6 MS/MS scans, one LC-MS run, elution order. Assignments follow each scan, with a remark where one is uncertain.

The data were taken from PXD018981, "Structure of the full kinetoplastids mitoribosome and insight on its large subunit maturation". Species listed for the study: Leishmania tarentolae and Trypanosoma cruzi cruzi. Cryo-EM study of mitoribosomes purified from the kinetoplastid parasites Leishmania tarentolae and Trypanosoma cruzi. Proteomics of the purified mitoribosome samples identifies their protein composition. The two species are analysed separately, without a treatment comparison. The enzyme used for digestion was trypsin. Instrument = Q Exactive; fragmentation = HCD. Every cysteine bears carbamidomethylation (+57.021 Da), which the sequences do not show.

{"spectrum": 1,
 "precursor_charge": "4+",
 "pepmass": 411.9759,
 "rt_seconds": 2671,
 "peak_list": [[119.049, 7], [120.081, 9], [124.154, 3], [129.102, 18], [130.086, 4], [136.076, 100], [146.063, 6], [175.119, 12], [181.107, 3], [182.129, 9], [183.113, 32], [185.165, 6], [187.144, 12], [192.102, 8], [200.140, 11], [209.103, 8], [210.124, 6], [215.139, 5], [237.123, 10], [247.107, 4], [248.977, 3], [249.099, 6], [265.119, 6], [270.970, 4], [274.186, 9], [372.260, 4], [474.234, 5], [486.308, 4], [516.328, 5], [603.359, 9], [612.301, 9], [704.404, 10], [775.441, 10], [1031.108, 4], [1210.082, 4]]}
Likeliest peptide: QVYTLQHATSGGKVR
Conf.: highly likely
Alternative assignments: none in contention
Labelled peaks: 175.119 is y1, 274.186 is y2, 516.328 is y5, 603.359 is y6, 704.404 is y7, 775.441 is y8, 210.124 is b2-18, 474.234 is b4-18, 200.140 is a2, 181.107 is internal-HA-28, 187.144 is internal-TL-28, 209.103 is internal-HA, 215.139 is internal-TL, 237.123 is internal-YT-28, 247.107 is internal-YT-18, 265.119 is internal-YT, 136.076 is Y immonium

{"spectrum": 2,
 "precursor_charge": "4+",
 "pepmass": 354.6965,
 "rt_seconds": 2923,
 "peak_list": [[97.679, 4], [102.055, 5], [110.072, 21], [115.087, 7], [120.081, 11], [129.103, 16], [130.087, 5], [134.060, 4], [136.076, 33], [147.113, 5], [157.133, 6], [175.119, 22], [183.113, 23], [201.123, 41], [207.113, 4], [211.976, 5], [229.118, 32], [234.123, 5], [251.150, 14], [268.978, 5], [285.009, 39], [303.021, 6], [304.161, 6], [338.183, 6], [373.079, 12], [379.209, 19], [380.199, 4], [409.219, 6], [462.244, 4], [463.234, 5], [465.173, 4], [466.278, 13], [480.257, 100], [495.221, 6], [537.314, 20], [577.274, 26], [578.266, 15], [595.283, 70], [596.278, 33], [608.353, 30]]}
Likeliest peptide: ILHEDTVAAYRK
Conf.: highly likely
Alternative assignments: none in contention
Labelled peaks: 147.113 is y1, 466.278 is y3, 537.314 is y4, 608.353 is y5, 129.103 is y1-18, 130.087 is y1-17, 102.055 is E immonium, 110.072 is H immonium, 136.076 is Y immonium

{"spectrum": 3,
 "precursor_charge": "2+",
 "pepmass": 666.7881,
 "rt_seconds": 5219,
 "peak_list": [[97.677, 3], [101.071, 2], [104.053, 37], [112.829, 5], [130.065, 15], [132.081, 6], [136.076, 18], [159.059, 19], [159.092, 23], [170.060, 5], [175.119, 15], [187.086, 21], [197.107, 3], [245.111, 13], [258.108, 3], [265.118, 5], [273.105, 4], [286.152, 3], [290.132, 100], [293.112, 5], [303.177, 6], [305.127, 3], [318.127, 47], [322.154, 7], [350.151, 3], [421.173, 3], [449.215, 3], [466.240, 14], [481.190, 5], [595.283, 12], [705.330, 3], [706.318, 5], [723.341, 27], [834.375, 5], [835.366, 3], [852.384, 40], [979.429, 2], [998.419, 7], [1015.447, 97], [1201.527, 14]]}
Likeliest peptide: MWYEQEYQR
Conf.: almost certain
Alternative assignments: none in contention
Labelled peaks: 175.119 is y1, 303.177 is y2, 466.240 is y3, 595.283 is y4, 723.341 is y5, 852.384 is y6, 1015.447 is y7, 1201.527 is y8, 318.127 is b2, 481.190 is b3, 286.152 is y2-17, 449.215 is y3-17, 705.330 is y5-18, 706.318 is y5-17, 834.375 is y6-18, 998.419 is y7-17, 290.132 is a2, 258.108 is internal-EQ, 265.118 is internal-YE-28, 293.112 is internal-YE, 322.154 is internal-WY-28, 350.151 is internal-WY, 421.173 is internal-YEQ, 101.071 is Q immonium, 104.053 is M immonium, 136.076 is Y immonium, 159.092 is W immonium

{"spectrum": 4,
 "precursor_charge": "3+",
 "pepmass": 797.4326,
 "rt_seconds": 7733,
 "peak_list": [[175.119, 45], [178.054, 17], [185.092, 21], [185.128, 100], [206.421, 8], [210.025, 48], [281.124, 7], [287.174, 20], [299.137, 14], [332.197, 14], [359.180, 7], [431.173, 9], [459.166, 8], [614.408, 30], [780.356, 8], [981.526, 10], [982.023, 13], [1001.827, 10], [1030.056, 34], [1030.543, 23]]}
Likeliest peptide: ALFPSNCFLNAVAQKDAVLRR
Conf.: highly likely
Alternative assignments: none in contention
Labelled peaks: 175.119 is y1, 614.408 is y5, 981.526 is y17^2, 1030.056 is y18^2, 185.128 is b2, 332.197 is b3, 1030.543 is b19^2, 185.092 is internal-PS, 281.124 is internal-PSN-18, 299.137 is internal-PSN, 459.166 is internal-PSNC, 982.023 is y17^2+i

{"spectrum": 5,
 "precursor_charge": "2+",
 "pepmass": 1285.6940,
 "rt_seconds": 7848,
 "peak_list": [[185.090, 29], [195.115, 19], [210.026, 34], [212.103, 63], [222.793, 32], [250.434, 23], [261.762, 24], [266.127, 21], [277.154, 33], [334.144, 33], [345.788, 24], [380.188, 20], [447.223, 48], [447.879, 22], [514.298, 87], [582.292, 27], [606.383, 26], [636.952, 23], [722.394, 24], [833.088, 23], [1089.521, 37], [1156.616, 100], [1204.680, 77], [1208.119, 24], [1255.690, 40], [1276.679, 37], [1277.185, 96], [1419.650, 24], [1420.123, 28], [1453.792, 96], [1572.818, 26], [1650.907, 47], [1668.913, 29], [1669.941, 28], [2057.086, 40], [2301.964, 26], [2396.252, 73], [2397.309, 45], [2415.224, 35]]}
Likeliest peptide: LYTSYFKGELFPNQLVRPLER
Conf.: about even
Alternative assignments: none in contention
Labelled peaks: 514.298 is y4, 277.154 is b2, 1089.521 is b9, 2057.086 is b17, 2396.252 is b20, 1204.680 is y10-17, 1650.907 is y14-17, 447.223 is b4-18, 1276.679 is precursor-18^2, 1277.185 is precursor-17^2

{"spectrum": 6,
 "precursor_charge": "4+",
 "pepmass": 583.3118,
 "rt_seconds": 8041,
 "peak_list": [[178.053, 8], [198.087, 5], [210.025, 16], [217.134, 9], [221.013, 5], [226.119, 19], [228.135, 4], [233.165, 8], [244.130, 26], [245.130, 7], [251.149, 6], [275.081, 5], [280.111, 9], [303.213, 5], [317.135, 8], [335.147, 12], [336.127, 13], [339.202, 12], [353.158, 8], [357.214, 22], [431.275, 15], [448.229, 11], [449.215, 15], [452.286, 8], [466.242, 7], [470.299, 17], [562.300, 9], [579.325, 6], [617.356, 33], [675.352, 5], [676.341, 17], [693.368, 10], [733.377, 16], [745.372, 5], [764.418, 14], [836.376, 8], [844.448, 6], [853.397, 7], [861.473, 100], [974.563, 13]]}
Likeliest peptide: QSHLLNCFIDKLPFWQRK
Conf.: almost certain
Alternative assignments: none in contention
Labelled peaks: 303.213 is y2, 431.275 is y3, 617.356 is y4, 764.418 is y5, 861.473 is y6, 974.563 is y7, 353.158 is b3, 466.242 is b4, 579.325 is b5, 693.368 is b6, 853.397 is b7, 844.448 is y6-17, 198.087 is b2-18, 335.147 is b3-18, 336.127 is b3-17, 448.229 is b4-18, 449.215 is b4-17, 562.300 is b5-17, 675.352 is b6-18, 676.341 is b6-17, 836.376 is b7-17, 217.134 is internal-PF-28, 228.135 is internal-LN, 244.130 is internal-DK, 245.130 is internal-PF, 251.149 is internal-HL, 275.081 is internal-NC, 357.214 is internal-IDK, 470.299 is internal-IDKL